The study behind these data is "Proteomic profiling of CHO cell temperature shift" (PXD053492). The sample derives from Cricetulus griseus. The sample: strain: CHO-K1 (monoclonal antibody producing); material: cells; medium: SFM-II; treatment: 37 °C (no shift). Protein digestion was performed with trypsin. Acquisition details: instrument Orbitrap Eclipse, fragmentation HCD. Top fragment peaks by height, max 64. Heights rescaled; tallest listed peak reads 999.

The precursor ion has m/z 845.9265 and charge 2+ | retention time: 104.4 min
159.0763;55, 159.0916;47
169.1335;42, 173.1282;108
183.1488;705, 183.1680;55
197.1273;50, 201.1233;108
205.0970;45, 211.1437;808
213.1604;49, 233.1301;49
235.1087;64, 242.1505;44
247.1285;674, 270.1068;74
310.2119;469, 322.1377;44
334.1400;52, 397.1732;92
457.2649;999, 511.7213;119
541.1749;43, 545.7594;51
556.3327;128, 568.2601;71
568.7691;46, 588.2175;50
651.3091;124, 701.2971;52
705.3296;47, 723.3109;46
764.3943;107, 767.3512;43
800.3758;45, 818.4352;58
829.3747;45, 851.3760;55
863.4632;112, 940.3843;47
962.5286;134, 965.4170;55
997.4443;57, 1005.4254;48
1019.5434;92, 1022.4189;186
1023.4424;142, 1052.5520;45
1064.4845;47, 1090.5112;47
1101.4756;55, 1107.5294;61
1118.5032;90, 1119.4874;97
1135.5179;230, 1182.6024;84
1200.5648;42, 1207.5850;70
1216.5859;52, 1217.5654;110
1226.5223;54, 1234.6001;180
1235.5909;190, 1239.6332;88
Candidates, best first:
#1 YASIC(+57.02)QQNGIVPIVE | 90%
#2 YASIC(+57.02)QQNGLVPIVE | 5%
Monoisotopic mass: 1689.8396 Da
Bonds covered: 9 of 14
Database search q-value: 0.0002
Measured neutral mass: 1689.838 Da
Peptide ends: one end was not made by the enzyme
Stretches of unproven order: Y1-A2, I4-Q6, P12-I13, V14-E15
Fragment assignments for the first candidate: 247.1285 is y2 +VE | 457.2649 is y4 +PI | 556.3327 is y5 +V | 235.1087 is b2 +YA | 322.1377 is b3 +S | 723.3109 is b6 +IC(+57.02)Q | 851.3760 is b7 +Q | 965.4170 is b8 +N | 1022.4189 is b9 +G | 1135.5179 is b10 +I | 1234.6001 is b11 +V | 1005.4254 is b9-NH3 | 1118.5032 is b10-NH3 | 1216.5859 is b11-H2O | 1217.5654 is b11-NH3 | 1107.5294 is a10 | 310.2119 is int(IVP)